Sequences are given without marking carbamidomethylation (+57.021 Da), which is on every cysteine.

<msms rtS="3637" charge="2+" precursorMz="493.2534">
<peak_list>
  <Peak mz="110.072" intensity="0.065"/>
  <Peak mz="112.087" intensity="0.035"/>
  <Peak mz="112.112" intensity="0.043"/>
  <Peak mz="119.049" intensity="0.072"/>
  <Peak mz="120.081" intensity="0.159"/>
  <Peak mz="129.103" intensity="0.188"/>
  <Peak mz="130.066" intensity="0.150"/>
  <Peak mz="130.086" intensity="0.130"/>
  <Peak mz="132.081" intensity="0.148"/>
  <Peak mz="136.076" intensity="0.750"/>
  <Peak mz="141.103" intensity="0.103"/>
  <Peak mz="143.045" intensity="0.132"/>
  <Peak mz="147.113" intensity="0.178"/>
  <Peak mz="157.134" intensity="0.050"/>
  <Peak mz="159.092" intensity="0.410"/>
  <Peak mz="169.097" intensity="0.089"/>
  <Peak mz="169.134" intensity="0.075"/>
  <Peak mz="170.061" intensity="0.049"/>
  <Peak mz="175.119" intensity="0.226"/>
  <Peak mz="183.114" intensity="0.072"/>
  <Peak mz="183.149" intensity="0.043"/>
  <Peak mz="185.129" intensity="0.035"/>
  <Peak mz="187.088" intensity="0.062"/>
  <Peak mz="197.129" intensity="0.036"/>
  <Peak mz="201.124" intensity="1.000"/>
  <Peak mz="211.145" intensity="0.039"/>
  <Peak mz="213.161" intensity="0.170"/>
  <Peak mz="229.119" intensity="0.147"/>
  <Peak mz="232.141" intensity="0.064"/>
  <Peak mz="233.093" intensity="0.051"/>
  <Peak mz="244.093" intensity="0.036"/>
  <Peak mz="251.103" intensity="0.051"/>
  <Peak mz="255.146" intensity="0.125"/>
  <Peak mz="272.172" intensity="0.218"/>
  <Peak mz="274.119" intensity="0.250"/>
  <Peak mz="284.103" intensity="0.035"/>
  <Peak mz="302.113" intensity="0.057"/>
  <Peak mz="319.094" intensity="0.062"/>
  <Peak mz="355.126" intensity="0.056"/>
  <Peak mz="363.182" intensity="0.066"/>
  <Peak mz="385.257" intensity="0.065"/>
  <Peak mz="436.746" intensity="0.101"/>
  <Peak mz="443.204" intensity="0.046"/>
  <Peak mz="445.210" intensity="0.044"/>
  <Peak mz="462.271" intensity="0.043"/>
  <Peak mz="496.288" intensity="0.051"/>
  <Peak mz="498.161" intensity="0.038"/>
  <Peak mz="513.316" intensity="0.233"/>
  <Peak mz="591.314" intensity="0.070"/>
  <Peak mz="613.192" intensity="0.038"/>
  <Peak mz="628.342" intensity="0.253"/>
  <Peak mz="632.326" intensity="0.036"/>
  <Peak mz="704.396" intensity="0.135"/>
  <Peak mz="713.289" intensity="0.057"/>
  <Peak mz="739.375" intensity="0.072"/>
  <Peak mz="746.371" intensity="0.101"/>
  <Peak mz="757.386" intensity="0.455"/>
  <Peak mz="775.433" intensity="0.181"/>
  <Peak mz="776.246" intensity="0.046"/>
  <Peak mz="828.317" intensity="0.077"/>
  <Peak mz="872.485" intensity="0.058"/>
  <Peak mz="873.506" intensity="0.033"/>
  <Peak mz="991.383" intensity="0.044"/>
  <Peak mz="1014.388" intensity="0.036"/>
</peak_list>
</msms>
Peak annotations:
imm R-NH3	112.09
y1	175.12
a2	201.12
b2	229.12
y2-NH3	255.15
y2	272.17
y3	385.26
y4-NH3	496.29
y4	513.32
y5	628.34
y6-H2O	739.38
y6	757.39
Match: DLEDQLPR - very strong
Mods: none
Formula: C41H68N12O16
Calculated monoisotopic mass: 984.4876 Da
Intensity explained: 36%
Backbone bonds with an ion: 6 of 7
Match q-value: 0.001
Protein: GB1/RHD3-type G domain-containing protein (101737960, A0A8R2ANI8)
Precursor neutral mass: 984.492 Da

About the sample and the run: Material from Bombyx mori was analysed. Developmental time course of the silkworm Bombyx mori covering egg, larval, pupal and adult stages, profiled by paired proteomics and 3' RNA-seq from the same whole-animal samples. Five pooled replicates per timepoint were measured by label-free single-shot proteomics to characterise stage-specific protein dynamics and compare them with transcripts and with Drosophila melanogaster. Conditions of this sample: material: whole animal; time: pupa, day 3 post-pupation; stage: pupa. The digesting enzyme was trypsin. Acquisition: HCD on Orbitrap Exploris 480.